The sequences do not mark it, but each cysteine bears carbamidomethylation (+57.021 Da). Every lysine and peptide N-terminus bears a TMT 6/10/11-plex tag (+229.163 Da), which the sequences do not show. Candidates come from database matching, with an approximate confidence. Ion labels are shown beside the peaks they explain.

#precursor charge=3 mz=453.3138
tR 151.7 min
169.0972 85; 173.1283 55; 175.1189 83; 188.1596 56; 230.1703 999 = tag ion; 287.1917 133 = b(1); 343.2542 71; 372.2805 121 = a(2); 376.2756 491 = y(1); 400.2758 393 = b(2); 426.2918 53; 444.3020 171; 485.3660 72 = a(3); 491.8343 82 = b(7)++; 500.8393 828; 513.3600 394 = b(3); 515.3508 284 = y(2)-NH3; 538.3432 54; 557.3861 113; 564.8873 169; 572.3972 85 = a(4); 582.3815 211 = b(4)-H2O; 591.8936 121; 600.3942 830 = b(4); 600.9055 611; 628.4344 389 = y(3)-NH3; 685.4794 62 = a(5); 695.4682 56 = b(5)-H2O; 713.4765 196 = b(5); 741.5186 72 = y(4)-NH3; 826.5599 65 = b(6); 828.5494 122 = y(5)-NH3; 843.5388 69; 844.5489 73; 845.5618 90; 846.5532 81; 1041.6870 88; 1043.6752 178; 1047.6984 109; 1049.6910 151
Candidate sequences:
- GLLSILRK 99%
Precursor error: -2.0 ppm; Explained intensity: 60%; Backbone bonds with an ion: 7 of 7; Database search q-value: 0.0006; Source protein: ADP-ribosylation factor-like protein 3 (ARL3, P36405); Neutral mass: 1356.920 Da; Residues whose order the peaks leave open: none

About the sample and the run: The biological material was derived from Homo sapiens. Conditions of this sample: material: lung tissue; clinical group: never-smoker lung adenocarcinoma without EGFR or ALK alteration; extract: tryptic peptides, high-pH reversed-phase fraction, global proteome; fraction: 17. The peptides result from digestion with trypsin. Note that the data were acquired on Q Exactive with HCD fragmentation.